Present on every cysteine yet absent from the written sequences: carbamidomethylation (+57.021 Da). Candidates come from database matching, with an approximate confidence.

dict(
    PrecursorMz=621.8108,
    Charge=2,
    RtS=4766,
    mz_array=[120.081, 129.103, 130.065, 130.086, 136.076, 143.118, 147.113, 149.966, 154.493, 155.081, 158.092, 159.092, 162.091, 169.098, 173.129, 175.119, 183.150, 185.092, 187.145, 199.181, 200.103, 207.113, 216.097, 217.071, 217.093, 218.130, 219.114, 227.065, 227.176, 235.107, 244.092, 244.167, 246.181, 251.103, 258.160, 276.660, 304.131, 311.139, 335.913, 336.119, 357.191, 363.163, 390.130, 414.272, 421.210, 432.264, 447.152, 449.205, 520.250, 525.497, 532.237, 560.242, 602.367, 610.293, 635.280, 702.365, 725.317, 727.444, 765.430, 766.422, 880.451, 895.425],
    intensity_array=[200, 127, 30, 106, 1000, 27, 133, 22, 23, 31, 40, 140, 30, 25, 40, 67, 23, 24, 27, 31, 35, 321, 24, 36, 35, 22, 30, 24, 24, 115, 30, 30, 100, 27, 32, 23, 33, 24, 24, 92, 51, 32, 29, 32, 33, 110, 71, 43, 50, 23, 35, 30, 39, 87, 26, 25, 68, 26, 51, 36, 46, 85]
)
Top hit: YAQDYGLWVK
Estimated probability: 99%
Competing matches: none close
PTMs: none | Formula: C60H83N13O16 | Calculated mass: 1241.6081 Da | Precursor error: -0.8 ppm | Share of listed intensity explained: 62% | Bond coverage: 7 of 9 | Source protein: Glycosyl transferase (PMI3196, B4F152) | Protein's organism: Proteus mirabilis | Order not fixed by the main ion series: Y1-A2, G6-L7
Peak annotations: 147.113 = y1, 246.181 = y2, 432.264 = y3, 602.367 = y5, 765.430 = y6, 880.451 = y7, 235.107 = b2, 363.163 = b3, 129.103 = y1-H2O, 130.086 = y1-NH3, 217.093 = b2-H2O, 207.113 = a2, 200.103 = internal AQ, 216.097 = internal QD-CO, 244.092 = internal QD, 336.119 = internal DYG, 357.191 = internal GLW, 449.205 = internal DYGL, 136.076 = imm(Y), 159.092 = imm(W)

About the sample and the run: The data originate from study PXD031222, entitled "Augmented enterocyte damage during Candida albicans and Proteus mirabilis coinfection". The study's record names Candida albicans and Proteus mirabilis HI4320. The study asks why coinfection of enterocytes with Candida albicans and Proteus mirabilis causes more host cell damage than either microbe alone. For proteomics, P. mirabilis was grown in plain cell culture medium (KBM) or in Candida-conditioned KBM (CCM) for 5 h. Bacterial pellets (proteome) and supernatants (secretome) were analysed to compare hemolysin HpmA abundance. Recorded for this sample: strain: HI4320; medium: KBM cell culture medium; treatment: none (unconditioned medium); time: 5 h. Proteolytic enzyme: trypsin. Acquisition instrument: Q Exactive HF.